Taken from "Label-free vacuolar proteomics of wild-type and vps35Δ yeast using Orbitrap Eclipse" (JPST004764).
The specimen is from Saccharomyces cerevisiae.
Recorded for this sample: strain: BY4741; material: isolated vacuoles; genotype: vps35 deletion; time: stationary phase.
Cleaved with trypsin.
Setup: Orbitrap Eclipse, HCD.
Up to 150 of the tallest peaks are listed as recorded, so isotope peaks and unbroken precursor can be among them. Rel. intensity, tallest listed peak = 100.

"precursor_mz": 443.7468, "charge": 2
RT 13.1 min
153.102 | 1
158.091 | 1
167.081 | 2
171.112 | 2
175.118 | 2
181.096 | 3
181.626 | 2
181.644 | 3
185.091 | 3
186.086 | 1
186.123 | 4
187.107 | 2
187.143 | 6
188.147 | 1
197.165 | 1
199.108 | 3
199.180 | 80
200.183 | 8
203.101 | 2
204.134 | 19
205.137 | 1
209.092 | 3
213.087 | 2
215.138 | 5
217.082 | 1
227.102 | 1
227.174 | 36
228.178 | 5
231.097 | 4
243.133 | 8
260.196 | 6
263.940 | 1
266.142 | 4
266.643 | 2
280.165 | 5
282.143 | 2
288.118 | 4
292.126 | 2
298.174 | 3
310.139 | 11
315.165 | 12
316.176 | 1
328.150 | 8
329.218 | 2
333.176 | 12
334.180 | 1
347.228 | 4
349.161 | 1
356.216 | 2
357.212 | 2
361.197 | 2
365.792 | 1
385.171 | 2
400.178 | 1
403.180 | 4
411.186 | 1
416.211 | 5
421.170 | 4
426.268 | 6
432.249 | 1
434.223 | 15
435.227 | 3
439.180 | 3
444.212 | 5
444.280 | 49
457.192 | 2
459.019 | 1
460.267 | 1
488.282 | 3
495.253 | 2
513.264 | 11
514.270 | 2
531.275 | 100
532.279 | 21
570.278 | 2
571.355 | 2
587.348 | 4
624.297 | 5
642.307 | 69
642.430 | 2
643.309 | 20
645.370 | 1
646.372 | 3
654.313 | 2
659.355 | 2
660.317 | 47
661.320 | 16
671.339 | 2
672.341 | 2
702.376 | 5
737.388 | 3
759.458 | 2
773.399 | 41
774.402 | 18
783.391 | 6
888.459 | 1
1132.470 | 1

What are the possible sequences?
ILEPTEGK, 0.99

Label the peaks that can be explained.
171.112 is PT-CO internal, 181.096 is PT-H2O internal, 186.123 is y2-H2O, 187.107 is y2-NH3, 199.108 is PT internal, 199.180 is a2, 200.183 is a2 M+1, 203.101 is TE-CO internal, 204.134 is y2, 205.137 is y2 M+1, 209.092 is EP-H2O internal, 213.087 is TE-H2O internal, 215.138 is LE-CO internal, 227.102 is EP internal, 227.174 is b2, 228.178 is b2 M+1, 231.097 is TE internal, 243.133 is LE internal, 266.142 is y5++, 266.643 is y5++ M+1, 288.118 is TEG internal, 310.139 is EPT-H2O internal, 315.165 is y3-H2O, 328.150 is EPT internal, 333.176 is y3, 334.180 is y3 M+1, 356.216 is b3, 385.171 is PTEG internal, 416.211 is y4-H2O, 434.223 is y4, 435.227 is y4 M+1, 457.192 is EPTE internal, 513.264 is y5-H2O, 514.270 is y5-H2O M+1, 531.275 is y5, 532.279 is y5 M+1, 642.307 is y6-H2O, 643.309 is y6-H2O M+1, 660.317 is y6, 661.320 is y6 M+1, 773.399 is y7, 774.402 is y7 M+1

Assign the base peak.
The peak at m/z 531.275 is assigned to y5, which represents the last 5 residues (PTEGK), charge 1+.

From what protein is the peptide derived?
Bile pigment transporter 1 (BPT1, P14772), residues 1352 to 1359.

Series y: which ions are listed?
y2, y3, y4, y5, y6 and y7.

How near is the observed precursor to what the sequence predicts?
The calculated m/z equals 443.7477; accordingly, the error equals -1.9 ppm.